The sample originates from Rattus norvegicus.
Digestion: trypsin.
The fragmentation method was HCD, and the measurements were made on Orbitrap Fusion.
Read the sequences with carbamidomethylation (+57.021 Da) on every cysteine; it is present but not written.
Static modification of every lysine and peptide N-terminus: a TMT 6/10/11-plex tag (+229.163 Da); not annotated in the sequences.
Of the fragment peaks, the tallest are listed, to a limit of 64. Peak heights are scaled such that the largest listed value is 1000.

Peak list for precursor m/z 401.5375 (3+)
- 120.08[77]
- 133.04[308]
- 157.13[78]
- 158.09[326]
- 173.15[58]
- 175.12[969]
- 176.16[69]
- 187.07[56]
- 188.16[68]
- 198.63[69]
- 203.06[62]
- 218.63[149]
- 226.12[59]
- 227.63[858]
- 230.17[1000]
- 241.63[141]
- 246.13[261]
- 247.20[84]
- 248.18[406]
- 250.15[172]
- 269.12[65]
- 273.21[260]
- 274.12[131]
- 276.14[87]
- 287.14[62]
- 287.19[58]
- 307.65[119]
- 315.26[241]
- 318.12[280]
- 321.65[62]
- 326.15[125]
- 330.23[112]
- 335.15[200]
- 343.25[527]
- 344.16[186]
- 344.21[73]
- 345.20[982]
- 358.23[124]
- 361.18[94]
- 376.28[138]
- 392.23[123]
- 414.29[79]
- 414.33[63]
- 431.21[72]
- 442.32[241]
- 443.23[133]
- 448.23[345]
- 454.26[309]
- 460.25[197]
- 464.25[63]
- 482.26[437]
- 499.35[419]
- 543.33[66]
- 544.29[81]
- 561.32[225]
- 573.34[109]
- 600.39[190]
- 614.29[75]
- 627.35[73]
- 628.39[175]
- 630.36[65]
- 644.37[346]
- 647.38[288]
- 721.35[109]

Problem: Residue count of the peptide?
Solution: It has 7 residues.

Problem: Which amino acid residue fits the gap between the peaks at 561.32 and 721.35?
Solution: The spacing comes out at 160.03. That corresponds to cysteine (C) with carbamidomethylation, residue mass 160.03.

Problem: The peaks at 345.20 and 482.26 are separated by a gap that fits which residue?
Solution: Difference 137.06, in line with histidine (H) (residue mass 137.06).

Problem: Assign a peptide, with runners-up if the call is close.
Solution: DHCLLCR
Chance of being right: 99%

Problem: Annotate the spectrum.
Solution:
imm. C(cam): 133.04
y1-NH3: 158.09
y1: 175.12
intact tag: 230.17
b2++: 241.63
y2-NH3: 318.12
b3++: 321.65
y2: 335.15
b1: 345.20
y3-NH3: 431.21
y3: 448.23
a2: 454.26
b2-H2O: 464.25
b2: 482.26
y4-NH3: 544.29
y4: 561.32
a3: 614.29
y5: 721.35

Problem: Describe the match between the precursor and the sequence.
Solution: Theoretical m/z 401.5372; mass error +0.6 ppm.

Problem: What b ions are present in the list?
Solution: b1, b2 and b3.

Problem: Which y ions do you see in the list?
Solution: y1, y2, y3, y4 and y5.